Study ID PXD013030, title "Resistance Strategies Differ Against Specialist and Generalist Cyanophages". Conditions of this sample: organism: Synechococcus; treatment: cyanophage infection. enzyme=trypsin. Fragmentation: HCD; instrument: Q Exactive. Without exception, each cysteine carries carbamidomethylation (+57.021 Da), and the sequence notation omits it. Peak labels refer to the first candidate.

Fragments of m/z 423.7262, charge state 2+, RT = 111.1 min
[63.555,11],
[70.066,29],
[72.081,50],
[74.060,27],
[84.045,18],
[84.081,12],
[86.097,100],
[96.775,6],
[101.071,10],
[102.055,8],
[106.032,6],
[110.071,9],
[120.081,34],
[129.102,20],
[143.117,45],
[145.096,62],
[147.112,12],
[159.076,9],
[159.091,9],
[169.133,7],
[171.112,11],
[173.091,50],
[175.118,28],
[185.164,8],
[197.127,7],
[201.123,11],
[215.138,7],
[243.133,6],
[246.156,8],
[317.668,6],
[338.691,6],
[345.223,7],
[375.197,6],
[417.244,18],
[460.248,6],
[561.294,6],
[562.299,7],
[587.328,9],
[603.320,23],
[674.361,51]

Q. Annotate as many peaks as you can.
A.
  175.12 y1 +R
  417.24 y3 +LE
  603.32 y4 +W
  674.36 y5 +A
  173.09 b2 +TA
  74.06 a1
  145.10 a2
  215.14 int(LE-28)
  243.13 int(LE)
  84.05 imm(E-18)
  86.10 imm(L/I)
  102.06 imm(E)
  159.09 imm(W)

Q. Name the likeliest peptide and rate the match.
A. TAAWLER
Match probability: 0.99

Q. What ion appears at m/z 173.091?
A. The signal at m/z 173.091 corresponds to b2, namely the first 2 residues (TA), charge 1+.

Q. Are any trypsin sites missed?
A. None were missed.